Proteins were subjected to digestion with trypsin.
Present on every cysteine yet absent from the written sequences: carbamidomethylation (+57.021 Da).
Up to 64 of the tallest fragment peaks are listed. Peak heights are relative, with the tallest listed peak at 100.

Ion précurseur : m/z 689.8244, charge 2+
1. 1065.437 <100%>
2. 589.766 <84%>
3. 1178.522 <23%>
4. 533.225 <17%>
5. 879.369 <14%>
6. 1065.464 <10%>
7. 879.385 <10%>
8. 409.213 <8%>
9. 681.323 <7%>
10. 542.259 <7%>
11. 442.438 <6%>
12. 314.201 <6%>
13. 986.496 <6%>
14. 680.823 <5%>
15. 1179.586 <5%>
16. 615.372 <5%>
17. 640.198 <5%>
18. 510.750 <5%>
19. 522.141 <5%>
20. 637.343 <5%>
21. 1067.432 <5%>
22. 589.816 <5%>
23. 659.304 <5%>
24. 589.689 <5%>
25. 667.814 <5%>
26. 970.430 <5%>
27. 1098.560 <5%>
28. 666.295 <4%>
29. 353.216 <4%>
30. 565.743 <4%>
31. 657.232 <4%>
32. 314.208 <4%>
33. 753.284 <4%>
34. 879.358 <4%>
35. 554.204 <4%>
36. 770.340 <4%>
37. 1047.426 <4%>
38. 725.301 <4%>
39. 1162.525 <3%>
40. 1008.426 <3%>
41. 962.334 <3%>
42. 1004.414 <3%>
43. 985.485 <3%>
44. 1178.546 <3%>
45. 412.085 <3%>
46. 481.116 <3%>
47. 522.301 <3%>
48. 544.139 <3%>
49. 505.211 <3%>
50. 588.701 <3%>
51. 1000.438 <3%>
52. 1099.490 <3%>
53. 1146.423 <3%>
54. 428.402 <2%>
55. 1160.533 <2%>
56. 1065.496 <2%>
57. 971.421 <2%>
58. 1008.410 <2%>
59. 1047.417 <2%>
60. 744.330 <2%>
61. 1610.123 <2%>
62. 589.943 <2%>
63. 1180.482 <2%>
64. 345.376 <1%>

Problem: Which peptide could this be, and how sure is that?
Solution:
#1 TVLGEY[Phospho]NLFSR, 0.99

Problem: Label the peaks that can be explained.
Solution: 314.208 is b3, 353.216 is b4-H2O, 409.213 is y3, 522.301 is y4, 533.225 is y8++, 589.766 is y9++, 680.823 is precursor-H2O++, 681.323 is precursor-H2O++ isotope, 725.301 is b6-H2O, 879.369 is y6, 970.430 is b8, 1008.426 is y7, 1047.426 is y8-H2O, 1065.437 is y8, 1099.490 is b9-H2O, 1160.533 is y9-H2O, 1178.522 is y9

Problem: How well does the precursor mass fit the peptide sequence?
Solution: theoretical_mz=689.8238; error=+0.9 ppm.

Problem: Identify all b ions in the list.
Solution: b3 and b8.

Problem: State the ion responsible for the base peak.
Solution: The peak at m/z 1065.437 comes from y8, that is, the last 8 residues (GEYNLFSR), charge 1+.

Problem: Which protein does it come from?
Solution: Protein TASOR (TASOR, Q9UK61), residues 1020 to 1030.